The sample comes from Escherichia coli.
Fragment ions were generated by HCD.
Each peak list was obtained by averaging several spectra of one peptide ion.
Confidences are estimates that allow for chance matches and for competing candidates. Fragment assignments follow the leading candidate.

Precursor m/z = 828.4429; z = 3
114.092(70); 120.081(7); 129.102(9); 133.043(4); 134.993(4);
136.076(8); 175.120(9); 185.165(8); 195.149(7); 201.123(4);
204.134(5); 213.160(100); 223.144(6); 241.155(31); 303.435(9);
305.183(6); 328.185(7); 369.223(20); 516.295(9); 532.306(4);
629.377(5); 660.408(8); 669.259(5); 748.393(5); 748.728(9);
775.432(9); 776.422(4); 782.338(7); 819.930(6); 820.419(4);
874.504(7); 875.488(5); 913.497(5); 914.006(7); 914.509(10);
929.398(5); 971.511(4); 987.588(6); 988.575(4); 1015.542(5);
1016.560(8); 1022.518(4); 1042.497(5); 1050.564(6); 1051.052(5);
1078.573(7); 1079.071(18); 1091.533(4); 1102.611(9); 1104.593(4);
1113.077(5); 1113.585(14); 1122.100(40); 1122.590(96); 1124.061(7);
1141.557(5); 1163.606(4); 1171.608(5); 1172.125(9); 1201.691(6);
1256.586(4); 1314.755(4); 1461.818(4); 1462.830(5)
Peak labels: 204.134 (y2), 305.183 (y3), 532.306 (y5), 660.408 (y6), 775.432 (y7), 874.504 (y8), 987.588 (y9), 1102.611 (y10), 1201.691 (y11), 1314.755 (y12), 1461.818 (y13), 913.497 (y16²⁺), 1078.573 (y20²⁺), 1122.100 (y21²⁺), 748.393 (y21³⁺), 1171.608 (y22²⁺), 241.155 (b2), 328.185 (b3), 1022.518 (b10), 129.102 (y1-H2O), 201.123 (y4-NH3²⁺), 1113.077 (y21-H2O²⁺), 1113.585 (y21-NH3²⁺), 223.144 (b2-H2O), 114.092 (a1), 213.160 (a2), 120.081 (Imm-F), 748.728 (y21³⁺ 13C), 776.422 (y7 13C), 914.006 (y16²⁺ 13C), 914.509 (y16²⁺ 13C2), 988.575 (y9 13C), 1079.071 (y20²⁺ 13C), 1122.590 (y21²⁺ 13C), 1172.125 (y22²⁺ 13C), 1462.830 (y13 13C)
Ranking:
1. (ac)-VVSGGTDNHLFLVDLVDKNLTGK - 99%
Chemical formula: C110H179N29O36
Share of listed intensity explained: 76%
Bond coverage: 15 of 22
From protein: Serine hydroxymethyltransferase (glyA, P0A825)
Order not shown by the fragments: G4-D7, N8-L10, N19-L20, G22-K23